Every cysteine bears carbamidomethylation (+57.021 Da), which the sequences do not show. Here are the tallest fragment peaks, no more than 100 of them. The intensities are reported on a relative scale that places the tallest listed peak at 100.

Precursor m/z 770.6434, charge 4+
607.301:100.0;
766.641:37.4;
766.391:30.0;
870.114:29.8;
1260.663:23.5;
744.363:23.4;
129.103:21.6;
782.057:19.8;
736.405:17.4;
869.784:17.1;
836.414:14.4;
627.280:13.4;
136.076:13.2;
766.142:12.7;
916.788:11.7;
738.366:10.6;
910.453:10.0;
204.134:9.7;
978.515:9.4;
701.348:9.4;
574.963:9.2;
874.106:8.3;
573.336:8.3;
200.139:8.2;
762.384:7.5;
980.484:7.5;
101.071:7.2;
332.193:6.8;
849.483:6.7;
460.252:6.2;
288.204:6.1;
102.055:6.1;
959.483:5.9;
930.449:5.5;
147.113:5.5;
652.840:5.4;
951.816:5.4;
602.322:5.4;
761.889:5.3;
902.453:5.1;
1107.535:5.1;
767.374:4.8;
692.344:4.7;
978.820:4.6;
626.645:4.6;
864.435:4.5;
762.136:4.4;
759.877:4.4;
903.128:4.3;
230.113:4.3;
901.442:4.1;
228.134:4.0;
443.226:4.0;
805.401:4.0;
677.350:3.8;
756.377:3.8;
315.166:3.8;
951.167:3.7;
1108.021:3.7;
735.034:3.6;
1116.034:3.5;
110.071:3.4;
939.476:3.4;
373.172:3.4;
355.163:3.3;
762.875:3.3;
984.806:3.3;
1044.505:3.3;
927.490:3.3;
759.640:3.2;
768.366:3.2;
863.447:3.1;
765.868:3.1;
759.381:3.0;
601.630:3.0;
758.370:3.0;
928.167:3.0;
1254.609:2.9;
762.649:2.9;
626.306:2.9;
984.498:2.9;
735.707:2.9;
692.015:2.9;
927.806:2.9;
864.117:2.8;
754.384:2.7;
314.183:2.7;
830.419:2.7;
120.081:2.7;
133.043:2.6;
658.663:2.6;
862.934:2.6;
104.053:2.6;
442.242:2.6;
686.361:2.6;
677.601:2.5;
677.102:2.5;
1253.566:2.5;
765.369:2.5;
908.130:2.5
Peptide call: CTLN[+0.9840]RNALRRPSYTN[+0.9840]GPQEIYIQQGK (45%); alternatively CTLNRN[+0.9840]ALRRPSYTN[+0.9840]GPQEIYIQQGK (40%); alternatively CTLN[+0.9840]RN[+0.9840]ALRRPSYTNGPQEIYIQQGK (5%)
Observed mass: 3078.544 Da
What each peak is (first sequence):
607.301  b15(3+)
766.641  p-NH3(4+) isotope
766.391  p-NH3(4+)
1260.663  y11
744.363  b19(3+)
129.103  y1-H2O
782.057  b20(3+)
736.405  y6
836.414  b21(3+)
136.076  Y immonium
766.142  p-H2O(4+)
916.788  b23(3+)
910.453  b15(2+)
204.134  y2
978.515  y8
701.348  b18(3+)
874.106  b22(3+)
573.336  y5
101.071  Q immonium
332.193  y3
849.483  y7
460.252  y4
102.055  E immonium
959.483  b24(3+)
930.449  b16-NH3(2+)
147.113  y1
602.322  y10(2+)
902.453  y23(3+)
1107.535  b19-NH3(2+)
626.645  b16(3+) isotope
901.442  b15-H2O(2+)
443.226  y4-NH3
677.350  y23(4+) isotope
315.166  y3-NH3
1116.034  b19(2+)
355.163  internal PQE
626.306  b16(3+)
864.117  y22(3+)
314.183  y3-H2O
133.043  a1
658.663  b17(3+)
442.242  y4-H2O
677.601  y23(4+) 2nd isotope
677.102  y23(4+)

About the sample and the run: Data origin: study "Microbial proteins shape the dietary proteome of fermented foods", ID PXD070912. Sample conditions: material: tempeh; extract: SDS lysate, S-Trap tryptic peptides. Peptides were produced with trypsin as the protease. Tandem mass spectra were obtained on Orbitrap Exploris 480 by means of HCD fragmentation.